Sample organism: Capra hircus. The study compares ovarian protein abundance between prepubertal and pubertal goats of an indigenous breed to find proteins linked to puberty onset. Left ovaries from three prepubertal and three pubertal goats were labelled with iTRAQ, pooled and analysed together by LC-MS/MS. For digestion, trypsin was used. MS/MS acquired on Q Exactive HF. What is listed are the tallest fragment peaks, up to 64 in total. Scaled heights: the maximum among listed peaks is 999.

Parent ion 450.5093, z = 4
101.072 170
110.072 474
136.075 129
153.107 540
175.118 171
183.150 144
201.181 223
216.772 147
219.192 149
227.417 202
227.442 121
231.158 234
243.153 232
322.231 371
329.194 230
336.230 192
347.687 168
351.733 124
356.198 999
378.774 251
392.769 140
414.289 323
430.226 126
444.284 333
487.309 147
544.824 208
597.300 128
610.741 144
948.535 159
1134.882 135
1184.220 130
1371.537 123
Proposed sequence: [iTRAQ8plex]-RLQLSADPERPGR
Reliability: 0.99
Formula: C69[13C]7H131N26[15N]O23
Bonds covered: 7 of 12
Precursor neutral mass: 1798.008 Da
Interpreted peaks:
101.072 170 immonium Q
110.072 474 n/a
136.075 129 n/a
153.107 540 n/a
175.118 171 y1
183.150 144 n/a
201.181 223 n/a
216.772 147 n/a
219.192 149 n/a
227.417 202 n/a
227.442 121 n/a
231.158 234 b1(2+)
243.153 232 y4(2+)
322.231 371 n/a
329.194 230 y3
336.230 192 n/a
347.687 168 y6-17(2+)
351.733 124 b3(2+)
356.198 999 y6(2+)
378.774 251 n/a
392.769 140 n/a
414.289 323 n/a
430.226 126 n/a
444.284 333 n/a
487.309 147 b6(2+)
544.824 208 b7(2+)
597.300 128 n/a
610.741 144 n/a
948.535 159 n/a
1134.882 135 n/a
1184.220 130 n/a
1371.537 123 n/a